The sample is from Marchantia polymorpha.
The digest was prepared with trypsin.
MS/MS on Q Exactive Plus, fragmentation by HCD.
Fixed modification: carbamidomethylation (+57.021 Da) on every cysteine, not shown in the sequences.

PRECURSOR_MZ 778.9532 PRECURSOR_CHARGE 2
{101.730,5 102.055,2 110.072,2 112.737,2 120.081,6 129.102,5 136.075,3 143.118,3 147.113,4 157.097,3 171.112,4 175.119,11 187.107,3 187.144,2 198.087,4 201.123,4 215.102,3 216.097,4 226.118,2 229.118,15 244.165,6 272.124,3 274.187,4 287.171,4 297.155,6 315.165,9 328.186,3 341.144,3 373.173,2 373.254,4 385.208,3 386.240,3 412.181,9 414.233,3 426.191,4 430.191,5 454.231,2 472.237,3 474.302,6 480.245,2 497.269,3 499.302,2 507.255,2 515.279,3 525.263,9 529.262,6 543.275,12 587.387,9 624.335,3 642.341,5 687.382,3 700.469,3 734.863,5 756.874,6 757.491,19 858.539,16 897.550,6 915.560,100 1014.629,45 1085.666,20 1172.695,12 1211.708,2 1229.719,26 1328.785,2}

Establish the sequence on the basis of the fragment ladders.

Precursor (2+) at m/z 778.9532: neutral mass 1555.892 Da.

Reading the y ions from the C-terminus, with water plus a proton (19.018) as the start:
y1 175.119: +156.101 = R
y2 274.187: +99.068 = V
y3 373.254: +99.067 = V
y4 474.302: +101.048 = T
y5 587.387: +113.085 = L/I
y6 700.469: +113.082 = L/I
y7 757.491: +57.022 = G
y8 858.539: +101.048 = T
y9 915.560: +57.021 = G
y10 1014.629: +99.069 = V
y11 1085.666: +71.037 = A
y12 1172.695: +87.029 = S
y13 1229.719: +57.024 = G
y14 1328.785: +99.066 = V
Last y ion to MH+: 228.11 = possibly D + L/I, or E + V (order not shown)

Stepping through the b ions from the N-terminus, beginning from a proton (1.007):
b2 229.118: +228.111 = possibly D + L/I, or E + V, or M + P (order not shown)
b3 328.186: +99.068 = V
b4 385.208: +57.022 = G
b5 472.237: +87.029 = S
b6 543.275: +71.038 = A
b7 642.341: +99.066 = V

Combined: <gap 228.111>VGSAVGTGLLTVVR. These steps give only the mass of each gap. Read L as L or I.

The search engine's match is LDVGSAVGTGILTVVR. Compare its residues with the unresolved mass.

LD weighs 228.111, for the gap of 228.111.
Peptide mass: 1555.893 Da (calculated).

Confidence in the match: very strong
Annotated peaks: 175.119 is y1+, 274.187 is y2+, 373.254 is y3+, 474.302 is y4+, 587.387 is y5+, 700.469 is y6+, 757.491 is y7+, 858.539 is y8+, 915.560 is y9+, 1014.629 is y10+, 1085.666 is y11+, 1172.695 is y12+, 1229.719 is y13+, 1328.785 is y14+, 229.118 is b2+, 328.186 is b3+, 385.208 is b4+, 472.237 is b5+, 543.275 is b6+, 642.341 is b7+, 897.550 is y9-H2O+, 499.302 is y10-NH3++, 1211.708 is y13-H2O+, 454.231 is b5-H2O+, 525.263 is b6-H2O+, 624.335 is b7-H2O+, 201.123 is a2+, 515.279 is a6+, 129.102 is int. VG-CO, 143.118 is int. AV-CO, 157.097 is int. VG, 171.112 is int. AV, 187.107 is int. DV-CO, 198.087 is int. GSA-H2O, 215.102 is int. DV, 216.097 is int. GSA, 272.124 is int. DVG, 315.165 is int. VGSA